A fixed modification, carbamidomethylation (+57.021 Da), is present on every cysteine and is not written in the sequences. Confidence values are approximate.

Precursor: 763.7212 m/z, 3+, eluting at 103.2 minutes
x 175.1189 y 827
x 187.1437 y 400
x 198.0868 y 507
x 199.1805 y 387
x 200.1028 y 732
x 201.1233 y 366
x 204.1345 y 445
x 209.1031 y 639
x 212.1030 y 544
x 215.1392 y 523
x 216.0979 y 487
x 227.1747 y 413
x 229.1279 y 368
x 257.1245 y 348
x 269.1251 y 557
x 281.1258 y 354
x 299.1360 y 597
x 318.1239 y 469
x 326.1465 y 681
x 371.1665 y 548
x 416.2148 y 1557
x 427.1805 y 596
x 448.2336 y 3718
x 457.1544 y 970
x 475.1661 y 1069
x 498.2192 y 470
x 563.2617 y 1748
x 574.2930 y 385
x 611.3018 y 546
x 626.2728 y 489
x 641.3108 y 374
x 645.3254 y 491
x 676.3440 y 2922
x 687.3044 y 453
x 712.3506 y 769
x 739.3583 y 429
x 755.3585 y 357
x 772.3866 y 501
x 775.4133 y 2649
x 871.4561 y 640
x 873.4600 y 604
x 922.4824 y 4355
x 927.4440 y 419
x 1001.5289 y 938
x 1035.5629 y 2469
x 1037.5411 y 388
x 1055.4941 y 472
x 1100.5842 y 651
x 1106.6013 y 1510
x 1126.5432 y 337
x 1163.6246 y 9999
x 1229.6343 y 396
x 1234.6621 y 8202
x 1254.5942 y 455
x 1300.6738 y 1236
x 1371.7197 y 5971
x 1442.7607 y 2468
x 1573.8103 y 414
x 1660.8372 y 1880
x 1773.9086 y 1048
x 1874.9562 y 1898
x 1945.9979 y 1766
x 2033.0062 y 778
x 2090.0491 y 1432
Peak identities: y(1) = 175.1189; y(3) = 448.2336; y(4) = 563.2617; y(5) = 676.3440; y(6) = 775.4133; y(7) = 922.4824; y(8) = 1035.5629; y(9) = 1106.6013; y(10) = 1163.6246; y(11) = 1234.6621; y(12) = 1371.7197; y(13) = 1442.7607; y(14) = 1573.8103; y(15) = 1660.8372; y(16) = 1773.9086; y(17) = 1874.9562; y(18) = 1945.9979; y(20) = 2090.0491; b(3) = 200.1028; b(4) = 257.1245; b(12) = 1055.4941; b(15) = 1254.5942; y(2)-NH3 = 318.1239; b(5)-H2O = 326.1465; a(4) = 229.1279; internal TL-CO = 187.1437; internal AGS-H2O = 198.0868; internal LS = 201.1233; internal AH = 209.1031; internal TL = 215.1392; internal AGS = 216.0979
Putative peptide: AGAGSATLSMAHAGALFVIDLCR
Reliability: 0.99
Mods: only the fixed ones
Molecular formula: C98H161N29O30S2
Cleavages seen: 19 of 22
Precursor neutral mass: 2288.142 Da

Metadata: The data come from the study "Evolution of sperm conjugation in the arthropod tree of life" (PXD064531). Sample conditions: organism: Cuerna striata; material: spermatostyles (pooled from several males); extract: SDS-PAGE gel slice, in-gel tryptic digest; fraction: gel slice 3. Enzyme: trypsin. Mass spectrometer used: Orbitrap Fusion Lumos.